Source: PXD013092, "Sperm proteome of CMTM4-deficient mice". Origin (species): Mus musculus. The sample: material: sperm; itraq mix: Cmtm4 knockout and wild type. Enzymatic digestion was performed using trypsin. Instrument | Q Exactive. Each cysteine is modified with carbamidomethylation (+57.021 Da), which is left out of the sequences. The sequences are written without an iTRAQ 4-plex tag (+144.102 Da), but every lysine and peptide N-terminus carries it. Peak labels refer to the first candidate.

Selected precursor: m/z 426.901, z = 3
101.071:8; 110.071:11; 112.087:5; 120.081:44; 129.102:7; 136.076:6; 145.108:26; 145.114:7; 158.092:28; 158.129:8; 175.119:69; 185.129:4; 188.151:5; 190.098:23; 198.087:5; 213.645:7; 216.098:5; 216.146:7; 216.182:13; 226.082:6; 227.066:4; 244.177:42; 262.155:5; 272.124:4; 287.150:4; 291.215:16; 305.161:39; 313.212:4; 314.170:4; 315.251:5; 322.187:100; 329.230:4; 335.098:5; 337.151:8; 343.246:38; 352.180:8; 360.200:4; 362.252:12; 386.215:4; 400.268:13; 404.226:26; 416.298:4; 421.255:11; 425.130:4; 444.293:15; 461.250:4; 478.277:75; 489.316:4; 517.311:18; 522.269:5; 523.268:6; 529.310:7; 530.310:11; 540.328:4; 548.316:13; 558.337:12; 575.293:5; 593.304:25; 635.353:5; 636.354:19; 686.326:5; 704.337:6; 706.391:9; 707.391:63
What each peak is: 175.119 [y1]; 322.187 [y2]; 421.255 [y3]; 478.277 [y4]; 593.304 [y5]; 244.177 [b1]; 343.246 [b2]; 444.293 [b3]; 558.337 [b4]; 158.092 [y1-NH3]; 305.161 [y2-NH3]; 404.226 [y3-NH3]; 461.250 [y4-NH3]; 575.293 [y5-H2O]; 704.337 [y6-NH3]; 352.180 [y6-H2O++]; 540.328 [b4-H2O]; 216.182 [a1]; 315.251 [a2]; 416.298 [a3]; 198.087 [int TN-H2O]; 216.098 [int TN]; 272.124 [int DGV]; 101.071 [imm(Q)]; 112.087 [imm(R-NH3)]; 120.081 [imm(F)]; 145.108 [intact tag]
Candidate sequences:
1) VVTNQDGVFR (confident)
Calculated mass: 1277.6850 Da | Explained intensity: 64% | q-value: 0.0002 | Protein match: Phosphatidylinositol-3-phosphatase SAC1 (Sacm1l, Q9EP69) | Position in protein: 377-386 | Protein's organism: Mus musculus